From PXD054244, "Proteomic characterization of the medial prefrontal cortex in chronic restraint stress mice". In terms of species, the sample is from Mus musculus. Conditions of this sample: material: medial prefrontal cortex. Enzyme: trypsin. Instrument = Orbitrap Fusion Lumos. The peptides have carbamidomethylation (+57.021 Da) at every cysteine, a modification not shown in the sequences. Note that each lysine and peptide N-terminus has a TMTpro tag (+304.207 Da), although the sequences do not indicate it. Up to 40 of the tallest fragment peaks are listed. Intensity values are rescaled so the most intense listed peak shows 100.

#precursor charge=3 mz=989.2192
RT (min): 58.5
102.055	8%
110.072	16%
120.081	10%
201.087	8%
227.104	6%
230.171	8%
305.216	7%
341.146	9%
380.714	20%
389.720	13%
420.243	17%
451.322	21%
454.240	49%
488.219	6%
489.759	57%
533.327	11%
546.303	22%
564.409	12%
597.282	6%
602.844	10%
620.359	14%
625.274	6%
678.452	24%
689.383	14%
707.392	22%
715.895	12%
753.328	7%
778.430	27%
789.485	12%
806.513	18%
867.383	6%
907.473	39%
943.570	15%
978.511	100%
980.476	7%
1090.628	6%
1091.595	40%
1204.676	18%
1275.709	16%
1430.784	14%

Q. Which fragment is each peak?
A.
immonium E 102.055
immonium H 110.072
immonium F 120.081
internal-AE 201.087
internal-PE 227.104
tag ion 305.216
internal-PEN 341.146
b(1) 420.243
y(1) 451.322
internal-FPEN 488.219
b(2) 533.327
y(2) 564.409
y(7)^2 602.844
b(3) 620.359
internal-PENFH 625.274
y(3) 678.452
b(4)-18 689.383
b(4) 707.392
y(9)^2 715.895
b(5) 778.430
y(4)-17 789.485
y(4) 806.513
b(6) 907.473
y(5) 943.570
b(7) 978.511
y(6) 1090.628
b(8) 1091.595
b(9) 1204.676
b(10) 1275.709
y(9) 1430.784

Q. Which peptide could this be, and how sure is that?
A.
* DLSSAEAILALFPENFHQNLK | 99%